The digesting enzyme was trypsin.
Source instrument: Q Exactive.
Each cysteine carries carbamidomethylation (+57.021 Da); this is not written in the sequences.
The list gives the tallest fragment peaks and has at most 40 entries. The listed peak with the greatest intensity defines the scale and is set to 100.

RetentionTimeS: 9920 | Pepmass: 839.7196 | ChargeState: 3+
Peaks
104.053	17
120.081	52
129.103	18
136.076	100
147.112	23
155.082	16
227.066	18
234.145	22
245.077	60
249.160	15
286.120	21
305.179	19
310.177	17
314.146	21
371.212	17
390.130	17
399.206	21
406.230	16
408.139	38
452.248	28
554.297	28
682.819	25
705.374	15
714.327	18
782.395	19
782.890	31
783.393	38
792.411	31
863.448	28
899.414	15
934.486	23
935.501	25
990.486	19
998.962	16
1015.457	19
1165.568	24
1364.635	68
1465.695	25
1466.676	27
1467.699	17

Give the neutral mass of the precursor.
2516.137 Da, which is the difference m/z − 1.00728 multiplied by 3.

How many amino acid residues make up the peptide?
Residues: 20.

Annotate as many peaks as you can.
120.081 immonium F, 129.103 y1-H2O, 136.076 immonium Y, 147.112 y1, 227.066 b2-H2O, 245.077 b2, 310.177 y2, 314.146 internal-AQN, 390.130 b3-H2O, 408.139 b3, 554.297 y4, 682.819 y10^2+, 714.327 y5, 899.414 y14^2+, 998.962 y16^2+, 1364.635 y10, 1465.695 y11

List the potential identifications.
#1 EDYLAQNAFTPYDKFCPFYK (99%)
Probable co-eluting peptide: DMTWRPDLFSDSMAASGIETGTK (3+, m/z 839.39): 305.179 y3, 406.230 y4, 705.374 y7, 792.411 y8, 863.448 y9, 934.486 y10